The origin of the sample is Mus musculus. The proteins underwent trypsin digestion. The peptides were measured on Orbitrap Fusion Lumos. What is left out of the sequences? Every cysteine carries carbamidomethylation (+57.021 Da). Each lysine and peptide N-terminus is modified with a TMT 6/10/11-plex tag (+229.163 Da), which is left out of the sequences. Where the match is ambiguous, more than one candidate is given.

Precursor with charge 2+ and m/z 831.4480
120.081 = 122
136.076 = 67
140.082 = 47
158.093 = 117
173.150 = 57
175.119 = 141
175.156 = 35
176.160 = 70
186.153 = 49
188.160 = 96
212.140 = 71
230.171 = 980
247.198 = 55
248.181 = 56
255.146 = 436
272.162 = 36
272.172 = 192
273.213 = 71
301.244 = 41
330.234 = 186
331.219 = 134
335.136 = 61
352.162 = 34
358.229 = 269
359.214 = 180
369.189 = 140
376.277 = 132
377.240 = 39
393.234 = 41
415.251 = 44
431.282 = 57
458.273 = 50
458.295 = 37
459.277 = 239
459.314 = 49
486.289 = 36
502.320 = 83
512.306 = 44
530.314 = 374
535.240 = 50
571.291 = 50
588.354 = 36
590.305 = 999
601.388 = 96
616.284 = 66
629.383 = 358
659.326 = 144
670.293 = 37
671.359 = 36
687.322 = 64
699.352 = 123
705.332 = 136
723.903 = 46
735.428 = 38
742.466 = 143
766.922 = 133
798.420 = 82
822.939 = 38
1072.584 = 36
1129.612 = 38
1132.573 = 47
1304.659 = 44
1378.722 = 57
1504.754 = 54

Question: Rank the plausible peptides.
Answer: QTAVITNN(deam)GFNPR - near certain

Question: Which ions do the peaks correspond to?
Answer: 120.081 Imm-F | 158.093 y1-NH3 | 175.119 y1 | 230.171 cleaved tag | 255.146 y2-NH3 | 272.162 TAV internal | 272.172 y2 | 330.234 a1 | 358.229 b1 | 369.189 y3-NH3 | 431.282 a2 | 459.277 b2 | 502.320 a3 | 512.306 b3-H2O | 530.314 b3 | 590.305 y5 | 601.388 a4 | 629.383 b4 | 705.332 y6 | 742.466 b5 | 822.939 precursor-NH3 2+ | 1072.584 b8 | 1129.612 b9 | 1132.573 y10 | 1304.659 y12

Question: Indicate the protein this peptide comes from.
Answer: 1-phosphatidylinositol 4,5-bisphosphate phosphodiesterase delta-1 (Plcd1, Q8R3B1), residues 671 to 683.

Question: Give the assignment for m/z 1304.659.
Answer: The annotation at m/z 1304.659 is y12, which stands for the last 12 residues (TAVITNNGFNPR), charge 1+.

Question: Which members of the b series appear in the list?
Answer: b1, b2, b3, b4, b5, b8 and b9.

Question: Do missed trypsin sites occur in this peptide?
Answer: Zero.